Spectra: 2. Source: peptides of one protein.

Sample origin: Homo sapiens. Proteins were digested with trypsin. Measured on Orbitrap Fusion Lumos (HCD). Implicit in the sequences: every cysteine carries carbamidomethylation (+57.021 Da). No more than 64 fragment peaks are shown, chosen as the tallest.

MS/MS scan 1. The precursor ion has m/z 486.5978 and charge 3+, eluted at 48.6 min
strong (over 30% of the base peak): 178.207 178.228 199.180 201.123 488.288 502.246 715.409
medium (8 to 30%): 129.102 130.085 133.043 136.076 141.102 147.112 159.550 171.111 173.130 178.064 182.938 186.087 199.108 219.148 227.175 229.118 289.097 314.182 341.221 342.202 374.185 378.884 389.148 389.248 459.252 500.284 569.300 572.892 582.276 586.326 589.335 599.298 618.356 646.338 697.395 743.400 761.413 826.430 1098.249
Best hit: LIDLCQPTQK(+114.04)K
Reliability: 0.99
Also possible: none
Ion assignments: y1-H2O+ = 129.10 | y1-NH3+ = 130.09 | C(cam) immonium = 133.04 | y1+ = 147.11 | a2+ = 199.18 | b2+ = 227.18 | b3+ = 342.20 | int DLC = 389.15 | y2+ = 389.25 | y3-NH3+ = 500.28 | int PTQK(+114.04) = 569.30 | y4+ = 618.36 | y5-H2O+ = 697.40 | y5+ = 715.41

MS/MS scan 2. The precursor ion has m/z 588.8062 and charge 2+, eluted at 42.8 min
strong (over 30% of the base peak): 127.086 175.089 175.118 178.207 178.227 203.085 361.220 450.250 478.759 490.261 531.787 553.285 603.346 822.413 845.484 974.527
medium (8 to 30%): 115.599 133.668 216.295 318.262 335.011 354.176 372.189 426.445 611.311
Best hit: AMEK(+114.04)LESVR
Reliability: 0.99
Also possible: none
Ion assignments: a2+ = 175.09 | y1+ = 175.12 | b2+ = 203.09 | int EK(+114.04)-H2O = 354.18 | y3+ = 361.22 | int EK(+114.04) = 372.19 | y7-H2O++ = 478.76 | y4+ = 490.26 | y8++ = 553.29 | y5+ = 603.35 | y6+ = 845.48 | y7+ = 974.53

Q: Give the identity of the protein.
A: Structural maintenance of chromosomes protein 1A (SMC1A, Q14683).

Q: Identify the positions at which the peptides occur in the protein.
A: LIDLCQPTQKK (519-529), AMEKLESVR (1027-1035).

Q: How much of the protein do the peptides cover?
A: The covered part amounts to 20 of 1233 residues (2%).